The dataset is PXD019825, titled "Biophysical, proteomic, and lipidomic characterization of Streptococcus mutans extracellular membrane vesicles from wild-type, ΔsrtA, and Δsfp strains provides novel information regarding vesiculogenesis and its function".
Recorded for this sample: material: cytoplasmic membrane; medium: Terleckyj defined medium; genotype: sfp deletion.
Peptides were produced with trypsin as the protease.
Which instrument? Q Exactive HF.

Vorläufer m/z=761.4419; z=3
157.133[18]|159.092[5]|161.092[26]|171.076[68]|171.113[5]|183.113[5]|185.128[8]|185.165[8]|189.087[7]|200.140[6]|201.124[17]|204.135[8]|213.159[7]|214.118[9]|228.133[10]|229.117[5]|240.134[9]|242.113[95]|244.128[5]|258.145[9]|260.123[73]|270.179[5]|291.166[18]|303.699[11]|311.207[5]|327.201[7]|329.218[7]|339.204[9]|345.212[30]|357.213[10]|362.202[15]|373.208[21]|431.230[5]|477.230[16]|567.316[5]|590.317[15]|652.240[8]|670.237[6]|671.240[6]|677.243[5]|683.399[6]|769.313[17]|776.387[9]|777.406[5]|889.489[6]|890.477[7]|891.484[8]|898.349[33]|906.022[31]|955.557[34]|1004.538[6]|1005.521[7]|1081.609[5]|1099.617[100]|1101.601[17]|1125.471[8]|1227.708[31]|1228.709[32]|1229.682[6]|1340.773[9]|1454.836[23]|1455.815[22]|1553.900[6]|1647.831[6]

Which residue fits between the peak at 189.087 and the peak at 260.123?
A gap of 71.036 fits alanine (A), residue mass 71.037.

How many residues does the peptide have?
Its length is 22 residues.

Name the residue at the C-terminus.
It is lysine (K).

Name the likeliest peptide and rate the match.
  TSAIVGSLVNIKPLLWLDASGK - 0.99

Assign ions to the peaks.
204.135 y2+, 291.166 y3+, 362.202 y4+, 477.230 y5+, 590.317 y6+, 776.387 y7+, 1099.617 y10+, 1227.708 y11+, 1454.836 y13+, 1553.900 y14+, 906.022 y17++, 955.557 y18++, 189.087 b2+, 260.123 b3+, 373.208 b4+, 1081.609 y10-H2O+, 171.076 b2-H2O+, 242.113 b3-H2O+, 161.092 a2+, 345.212 a4+, 157.133 internal-AI-CO, 183.113 internal-SL-H2O, 185.128 internal-AI, 185.165 internal-IV-CO, 200.140 internal-NI-CO, 201.124 internal-SL, 213.159 internal-IV, 214.118 internal-VN, 228.133 internal-NI, 229.117 internal-LD, 240.134 internal-GSL-H2O, 244.128 internal-VGS, 258.145 internal-GSL, 270.179 internal-IVG, 327.201 internal-LVN, 357.213 internal-IVGS, 159.092 immonium W, 1228.709 y11+ isotope

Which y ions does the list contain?
y2, y3, y4, y5, y6, y7, y10, y11, y13, y14, y17 and y18.

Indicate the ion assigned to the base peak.
m/z: 1099.617 | Ion: y10+ | Description: the last 10 residues (PLLWLDASGK), charge 1+